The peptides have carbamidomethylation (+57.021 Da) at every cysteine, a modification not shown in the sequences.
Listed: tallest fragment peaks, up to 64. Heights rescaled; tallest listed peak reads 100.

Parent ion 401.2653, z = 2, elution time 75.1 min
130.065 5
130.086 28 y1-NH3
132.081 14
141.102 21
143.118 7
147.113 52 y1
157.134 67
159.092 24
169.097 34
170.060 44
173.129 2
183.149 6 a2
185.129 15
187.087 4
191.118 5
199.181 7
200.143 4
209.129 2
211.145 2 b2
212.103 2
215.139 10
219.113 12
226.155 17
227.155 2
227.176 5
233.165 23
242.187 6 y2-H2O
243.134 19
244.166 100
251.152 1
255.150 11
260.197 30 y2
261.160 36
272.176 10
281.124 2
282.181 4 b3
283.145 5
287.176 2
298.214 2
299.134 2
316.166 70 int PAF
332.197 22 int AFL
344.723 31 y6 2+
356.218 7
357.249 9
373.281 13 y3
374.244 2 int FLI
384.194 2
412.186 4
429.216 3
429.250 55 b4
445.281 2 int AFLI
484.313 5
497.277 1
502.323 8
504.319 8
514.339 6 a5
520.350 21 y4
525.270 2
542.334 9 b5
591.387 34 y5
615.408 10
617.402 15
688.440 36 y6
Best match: IPAFLIK
Estimated probability: 0.99
Molecular formula: C41H68N8O8
Monoisotopic mass: 800.5160 Da
Precursor error: +0.0 ppm
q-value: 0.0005
Protein: Allene oxide synthase (KK1_042743, A0A151R0R1)
Protein positions: 274-280
Species: Cajanus cajan
Precursor neutral mass: 800.516 Da
Order not fixed by the main ion series: none

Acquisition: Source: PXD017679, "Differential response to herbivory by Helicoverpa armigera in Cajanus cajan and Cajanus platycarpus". Material from Cajanus cajan was analysed. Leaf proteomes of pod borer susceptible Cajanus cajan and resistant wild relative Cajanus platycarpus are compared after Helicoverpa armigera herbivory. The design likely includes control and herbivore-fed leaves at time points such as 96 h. The enzyme used for digestion was trypsin. These spectra were measured on Q Exactive HF.